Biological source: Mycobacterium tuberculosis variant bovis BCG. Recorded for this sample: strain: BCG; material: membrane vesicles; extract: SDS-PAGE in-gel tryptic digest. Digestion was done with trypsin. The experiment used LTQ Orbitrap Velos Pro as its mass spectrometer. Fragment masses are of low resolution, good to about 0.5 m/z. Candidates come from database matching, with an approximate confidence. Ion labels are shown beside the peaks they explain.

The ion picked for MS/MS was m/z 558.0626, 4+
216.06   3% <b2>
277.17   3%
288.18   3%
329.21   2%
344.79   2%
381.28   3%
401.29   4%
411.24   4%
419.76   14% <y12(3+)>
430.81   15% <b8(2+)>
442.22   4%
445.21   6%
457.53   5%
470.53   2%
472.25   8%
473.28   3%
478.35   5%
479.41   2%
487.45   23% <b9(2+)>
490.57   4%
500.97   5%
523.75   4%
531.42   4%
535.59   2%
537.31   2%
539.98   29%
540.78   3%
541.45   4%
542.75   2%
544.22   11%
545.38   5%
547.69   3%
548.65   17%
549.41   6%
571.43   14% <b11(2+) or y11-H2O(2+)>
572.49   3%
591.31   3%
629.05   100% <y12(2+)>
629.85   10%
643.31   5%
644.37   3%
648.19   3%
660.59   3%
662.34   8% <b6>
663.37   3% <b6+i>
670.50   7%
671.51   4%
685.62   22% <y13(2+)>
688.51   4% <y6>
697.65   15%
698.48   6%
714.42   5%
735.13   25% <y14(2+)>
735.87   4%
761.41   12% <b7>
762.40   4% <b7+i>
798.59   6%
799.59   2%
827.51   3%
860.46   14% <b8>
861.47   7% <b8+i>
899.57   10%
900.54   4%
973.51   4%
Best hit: KSYPDAVVLPAASELPPPLHK
Est. probability: 99%
Modifications: none | Formula: C104H165N25O29 | Mass error: +0.4 ppm | Explained intensity: 51% | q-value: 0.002 | Source protein: Galactofuranosyltransferase GlfT2 (glfT2, O53585) | Protein positions: 488-508 | Protein's organism: Mycobacterium tuberculosis | Observed mass: 2228.221 Da | Residues the ladder does not order: K1-S2, Y3-A6, P10-L15, P16-K21